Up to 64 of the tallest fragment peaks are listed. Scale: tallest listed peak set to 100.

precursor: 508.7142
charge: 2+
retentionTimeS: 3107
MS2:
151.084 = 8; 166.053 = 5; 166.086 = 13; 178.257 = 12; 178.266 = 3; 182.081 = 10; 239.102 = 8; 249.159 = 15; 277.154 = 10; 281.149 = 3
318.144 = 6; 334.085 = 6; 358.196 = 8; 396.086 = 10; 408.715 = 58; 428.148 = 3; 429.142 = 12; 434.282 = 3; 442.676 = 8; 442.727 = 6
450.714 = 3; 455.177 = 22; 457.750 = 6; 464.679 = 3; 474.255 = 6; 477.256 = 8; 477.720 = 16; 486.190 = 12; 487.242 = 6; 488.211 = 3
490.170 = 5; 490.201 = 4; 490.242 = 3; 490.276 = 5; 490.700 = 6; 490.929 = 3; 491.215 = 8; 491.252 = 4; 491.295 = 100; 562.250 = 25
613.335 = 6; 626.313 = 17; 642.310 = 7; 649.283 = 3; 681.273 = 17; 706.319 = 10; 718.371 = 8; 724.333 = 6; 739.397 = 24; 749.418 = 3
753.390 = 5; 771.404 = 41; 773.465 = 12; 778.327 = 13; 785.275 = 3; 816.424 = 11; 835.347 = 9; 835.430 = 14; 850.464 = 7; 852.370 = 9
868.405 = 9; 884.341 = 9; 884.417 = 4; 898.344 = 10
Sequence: TSFPESEGY
ID confidence: secure
Alternative assignments: none found
PTMs: none; Precursor mass error: +0.4 ppm; Share of listed intensity explained: 16%; Cleavages seen: 5 of 8; Precursor neutral mass: 1015.414 Da; Residues the ladder does not order: T1-F3, P4-E5
Interpreted peaks:
562.250 → b5
455.177 → y4
681.273 → y6
778.327 → b7
182.081 → y1
835.347 → b8
239.102 → y2
318.144 → b3-H2O
649.283 → b6

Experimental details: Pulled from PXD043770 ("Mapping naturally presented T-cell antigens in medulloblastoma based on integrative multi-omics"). The sample is from Homo sapiens. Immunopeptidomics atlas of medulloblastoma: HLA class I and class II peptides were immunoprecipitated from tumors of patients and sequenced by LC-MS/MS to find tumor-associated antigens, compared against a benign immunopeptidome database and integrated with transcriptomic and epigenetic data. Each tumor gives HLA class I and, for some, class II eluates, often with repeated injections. Experimental condition: material: brain tumor tissue; clinical group: medulloblastoma; extract: HLA class I immunoprecipitation (W6/32). Protease: none. Mass spectrometer: Orbitrap Fusion Lumos. Fragmentation method: CID.